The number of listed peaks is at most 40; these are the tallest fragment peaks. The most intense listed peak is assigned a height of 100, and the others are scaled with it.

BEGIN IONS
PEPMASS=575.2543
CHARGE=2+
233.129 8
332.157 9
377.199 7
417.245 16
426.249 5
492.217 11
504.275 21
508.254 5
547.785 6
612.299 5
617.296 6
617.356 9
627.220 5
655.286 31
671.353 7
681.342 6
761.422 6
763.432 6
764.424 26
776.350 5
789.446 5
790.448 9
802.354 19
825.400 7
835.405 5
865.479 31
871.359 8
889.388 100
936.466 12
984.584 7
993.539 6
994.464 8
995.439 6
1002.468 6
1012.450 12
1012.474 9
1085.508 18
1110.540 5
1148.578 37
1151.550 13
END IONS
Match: M[Oxidation]ISFYDMAR (confident, 99%)
Mods: oxidation on M1; Molecular formula: C50H76N12O15S2; Intensity explained: 35%; Bonds covered: 6 of 8; Protein: V-type proton ATPase catalytic subunit A (Atp6v1a, P50516); Location: 544-552; Taxon: Mus musculus; Observed mass: 1148.494 Da
Peak assignments: 377.199 (y3 +MAR), 492.217 (y4 +D), 655.286 (y5 +Y), 802.354 (y6 +F), 889.388 (y7 +S), 1002.468 (y8 +I), 233.129 (a2)

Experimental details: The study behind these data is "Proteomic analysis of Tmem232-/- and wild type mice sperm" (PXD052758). Derived from Mus musculus. Recorded for this sample: material: sperm from caudal epididymis; time: 8 weeks old; multiplexed genotypes: Tmem232 knockout and wild type. The protease here was trypsin. What were the spectra measured on? timsTOF Pro. These are deconvoluted peaks, so an ion of higher charge, the precursor included, can appear at its 1+ m/z.